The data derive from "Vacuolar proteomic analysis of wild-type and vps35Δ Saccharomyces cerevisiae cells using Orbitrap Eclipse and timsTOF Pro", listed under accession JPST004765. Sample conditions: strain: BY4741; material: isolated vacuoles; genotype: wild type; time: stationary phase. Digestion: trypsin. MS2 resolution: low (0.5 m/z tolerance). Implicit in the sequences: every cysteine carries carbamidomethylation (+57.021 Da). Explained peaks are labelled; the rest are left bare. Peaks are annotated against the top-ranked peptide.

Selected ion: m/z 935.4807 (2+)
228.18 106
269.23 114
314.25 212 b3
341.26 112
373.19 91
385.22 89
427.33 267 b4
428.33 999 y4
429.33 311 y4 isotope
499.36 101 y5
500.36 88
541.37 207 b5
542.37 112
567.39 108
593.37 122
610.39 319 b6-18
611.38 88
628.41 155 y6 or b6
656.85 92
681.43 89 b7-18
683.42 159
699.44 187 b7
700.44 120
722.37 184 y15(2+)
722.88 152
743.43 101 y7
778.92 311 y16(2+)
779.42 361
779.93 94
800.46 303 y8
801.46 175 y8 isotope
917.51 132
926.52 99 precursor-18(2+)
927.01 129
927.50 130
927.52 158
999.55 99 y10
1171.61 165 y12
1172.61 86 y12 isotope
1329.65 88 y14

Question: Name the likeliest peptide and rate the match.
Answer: SLLLNSAGDAQGDEAPALK
Chance of being right: 0.99

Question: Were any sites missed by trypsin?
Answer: No.

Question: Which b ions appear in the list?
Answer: b3, b4, b5 and b7.

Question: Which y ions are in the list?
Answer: y4, y5, y7, y8, y10, y12, y14, y15 and y16.

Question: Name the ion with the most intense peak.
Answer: The ion y4 accounts for m/z 428.33: the last 4 residues (PALK), charge 1+.